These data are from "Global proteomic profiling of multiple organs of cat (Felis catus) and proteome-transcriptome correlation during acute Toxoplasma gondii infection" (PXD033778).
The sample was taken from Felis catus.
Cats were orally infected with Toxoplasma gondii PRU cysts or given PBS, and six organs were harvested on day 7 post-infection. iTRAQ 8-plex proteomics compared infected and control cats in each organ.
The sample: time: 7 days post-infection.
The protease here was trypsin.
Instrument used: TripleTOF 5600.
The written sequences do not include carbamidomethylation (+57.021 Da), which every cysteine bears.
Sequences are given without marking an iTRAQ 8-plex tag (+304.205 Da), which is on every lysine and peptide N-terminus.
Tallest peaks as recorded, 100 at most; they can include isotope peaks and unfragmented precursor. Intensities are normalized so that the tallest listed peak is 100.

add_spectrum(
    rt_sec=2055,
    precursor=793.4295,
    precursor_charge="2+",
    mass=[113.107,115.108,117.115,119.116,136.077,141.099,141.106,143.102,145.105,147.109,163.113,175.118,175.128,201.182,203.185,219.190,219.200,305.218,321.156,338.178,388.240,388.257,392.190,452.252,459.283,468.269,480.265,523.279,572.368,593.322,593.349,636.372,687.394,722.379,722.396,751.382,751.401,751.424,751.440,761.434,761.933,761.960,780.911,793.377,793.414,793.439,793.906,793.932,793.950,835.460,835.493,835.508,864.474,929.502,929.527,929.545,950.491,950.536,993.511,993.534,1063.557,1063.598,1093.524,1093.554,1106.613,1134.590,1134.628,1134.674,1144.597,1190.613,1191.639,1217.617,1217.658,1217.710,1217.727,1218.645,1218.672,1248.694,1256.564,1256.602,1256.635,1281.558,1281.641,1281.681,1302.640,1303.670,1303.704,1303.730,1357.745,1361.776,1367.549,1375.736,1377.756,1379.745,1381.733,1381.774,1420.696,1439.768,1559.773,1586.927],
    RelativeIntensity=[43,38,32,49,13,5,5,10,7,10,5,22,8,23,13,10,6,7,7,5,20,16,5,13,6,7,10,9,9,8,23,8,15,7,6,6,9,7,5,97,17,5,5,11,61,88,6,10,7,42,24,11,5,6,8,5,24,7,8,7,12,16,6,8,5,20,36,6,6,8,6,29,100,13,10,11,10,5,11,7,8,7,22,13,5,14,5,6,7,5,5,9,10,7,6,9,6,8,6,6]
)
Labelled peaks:
113.107,tag reporter
115.108,tag reporter
117.115,tag reporter
119.116,tag reporter
136.077,imm. Y
175.118,y1
321.156,y2-NH3
338.178,y2
392.190,y3-NH3
452.252,b1
480.265,y4
523.279,b2
593.349,y5
636.372,b3
722.379,y6
751.401,b4
761.434,p-CH4SO++
761.933,p-CH4SO++ isotope
793.439,p++
835.460,y7
864.474,b5
929.527,b6-CH4SO
950.491,y8
993.534,b6
1063.598,y9
1106.613,b7
1134.628,y10
1248.694,b9
Sequences that fit: {"M[Oxidation]ALDIEIAAYR": 0.99}
Mods: oxidation on M1; Formula: C63[13C]7H116N17[15N]O21S; Precursor mass error: -2.8 ppm; Matched intensity: 44%; Bond coverage: 9 of 10; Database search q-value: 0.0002; Residues whose order the peaks leave open: none